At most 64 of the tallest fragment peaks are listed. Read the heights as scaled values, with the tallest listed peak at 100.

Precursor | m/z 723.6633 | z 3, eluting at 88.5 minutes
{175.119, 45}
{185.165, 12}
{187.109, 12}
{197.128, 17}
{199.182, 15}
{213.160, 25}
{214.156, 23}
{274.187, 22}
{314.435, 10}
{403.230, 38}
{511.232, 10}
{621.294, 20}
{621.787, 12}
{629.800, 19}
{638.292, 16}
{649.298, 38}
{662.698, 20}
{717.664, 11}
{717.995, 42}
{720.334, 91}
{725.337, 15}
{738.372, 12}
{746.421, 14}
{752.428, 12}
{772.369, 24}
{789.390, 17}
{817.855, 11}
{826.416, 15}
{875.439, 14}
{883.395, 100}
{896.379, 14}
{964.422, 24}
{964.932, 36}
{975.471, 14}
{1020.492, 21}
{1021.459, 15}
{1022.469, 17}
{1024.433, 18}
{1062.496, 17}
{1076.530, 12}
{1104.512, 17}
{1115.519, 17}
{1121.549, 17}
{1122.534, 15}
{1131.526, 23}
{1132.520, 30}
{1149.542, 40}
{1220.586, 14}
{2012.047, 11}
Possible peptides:
  QLFERDWSSHYAMDLDR [firm]
Mods: none | Molecular formula: C95H137N27O30S | Share of listed intensity explained: 58% | Bonds covered: 10 of 16 | From protein: 5'-3' exonuclease PLD4 (Pld4, Q8BG07) | Order taken from the database: Q1-L2, F3-D6, M13-D14, L15-D16
Assignments:
y(1)	175.119
y(3)	403.230
y(5)	649.298
y(6)	720.334
y(7)	883.395
y(15)++	964.422
b(6)	789.390
b(7)	975.471
b(8)	1062.496
b(9)	1149.542
b(11)++	725.337
b(6)-NH3	772.369
b(9)-H2O	1131.526
b(9)-NH3	1132.520
b(13)-NH3++	817.855
a(2)	214.156
precursor-H2O+++	717.664
precursor-NH3+++	717.995
y(15)++ iso1	964.932

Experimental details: The specimen is from Mus musculus. The protease used was trypsin. Acquisition details: instrument Orbitrap Exploris 480, fragmentation HCD.